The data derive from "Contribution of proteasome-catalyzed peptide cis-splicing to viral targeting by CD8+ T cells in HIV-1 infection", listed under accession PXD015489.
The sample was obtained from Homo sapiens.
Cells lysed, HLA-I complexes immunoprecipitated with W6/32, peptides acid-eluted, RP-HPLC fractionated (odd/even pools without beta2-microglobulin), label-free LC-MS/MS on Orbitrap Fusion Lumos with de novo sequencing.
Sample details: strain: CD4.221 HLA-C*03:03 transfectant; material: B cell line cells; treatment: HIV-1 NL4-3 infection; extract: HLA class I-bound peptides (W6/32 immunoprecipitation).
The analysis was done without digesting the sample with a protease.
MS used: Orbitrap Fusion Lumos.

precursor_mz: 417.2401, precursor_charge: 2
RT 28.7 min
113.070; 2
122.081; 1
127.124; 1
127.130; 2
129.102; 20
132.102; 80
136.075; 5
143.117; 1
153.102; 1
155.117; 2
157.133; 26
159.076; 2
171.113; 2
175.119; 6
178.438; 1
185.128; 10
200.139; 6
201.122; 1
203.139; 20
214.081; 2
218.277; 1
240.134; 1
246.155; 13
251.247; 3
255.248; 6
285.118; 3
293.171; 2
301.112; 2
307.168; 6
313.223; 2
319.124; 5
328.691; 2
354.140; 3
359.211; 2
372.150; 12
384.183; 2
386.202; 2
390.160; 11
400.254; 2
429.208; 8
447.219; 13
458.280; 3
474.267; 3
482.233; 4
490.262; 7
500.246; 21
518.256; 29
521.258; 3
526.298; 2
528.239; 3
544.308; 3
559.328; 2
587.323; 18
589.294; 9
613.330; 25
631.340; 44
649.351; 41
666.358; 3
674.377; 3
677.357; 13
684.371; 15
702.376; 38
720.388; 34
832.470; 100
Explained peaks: y1 at 132.102; a2 at 157.133; int. SA at 159.076; b2 at 185.128; int. AK at 200.139; y2 at 203.139; b7-H2O++ at 307.168; b3 at 313.223; int. SSGS at 319.124; b4 at 400.254; y6 at 521.258; b6-H2O at 526.298; b6 at 544.308; b7-H2O at 613.330; b7 at 631.340; y7 at 649.351; a8 at 674.377; b8-H2O at 684.371; b8 at 702.376; y8 at 720.388
Top candidate: LAKSSGSAL, high
Mods: none | Mass error: +0.3 ppm | From protein: GDP-L-fucose synthase (GFUS, Q13630) | Location: 197-205 | Species: Homo sapiens | Stretches of unproven order: S5-G6